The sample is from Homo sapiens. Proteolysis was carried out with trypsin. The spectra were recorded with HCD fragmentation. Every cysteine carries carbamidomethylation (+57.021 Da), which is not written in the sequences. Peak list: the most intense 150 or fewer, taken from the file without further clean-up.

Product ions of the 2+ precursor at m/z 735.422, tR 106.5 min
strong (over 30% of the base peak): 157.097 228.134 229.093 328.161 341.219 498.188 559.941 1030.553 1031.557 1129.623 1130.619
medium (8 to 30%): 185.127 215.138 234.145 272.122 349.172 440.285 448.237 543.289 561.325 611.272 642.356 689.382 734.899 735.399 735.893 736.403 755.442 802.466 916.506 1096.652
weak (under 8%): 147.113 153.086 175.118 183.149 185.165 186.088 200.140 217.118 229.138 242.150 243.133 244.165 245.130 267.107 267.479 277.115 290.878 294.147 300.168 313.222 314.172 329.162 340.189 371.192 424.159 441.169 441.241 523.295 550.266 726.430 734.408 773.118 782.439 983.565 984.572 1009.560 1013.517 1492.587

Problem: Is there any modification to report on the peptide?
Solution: Yes; carbamylation on the N-terminus.

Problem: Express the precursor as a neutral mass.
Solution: Subtract 1.00728 from the m/z and multiply the result by 2: 1468.829 Da.

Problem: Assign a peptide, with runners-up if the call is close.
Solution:
1. (+43.01)-LALVNNLQIVDSK - confident

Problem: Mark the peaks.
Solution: 147.11 y1, 157.10 b1, 185.13 int. AL, 200.14 a2, 217.12 y2-NH3, 228.13 b2, 229.09 int. NN, 229.14 b2 13C, 234.15 y2, 242.15 int. LQ, 313.22 a3, 328.16 int. VNN, 329.16 int. VNN 13C, 341.22 b3, 349.17 y3, 440.29 b4, 448.24 y4, 561.33 y5, 689.38 y6, 802.47 y7, 916.51 y8, 1013.52 y9-NH3, 1030.55 y9, 1031.56 y9 13C, 1129.62 y10, 1130.62 y10 13C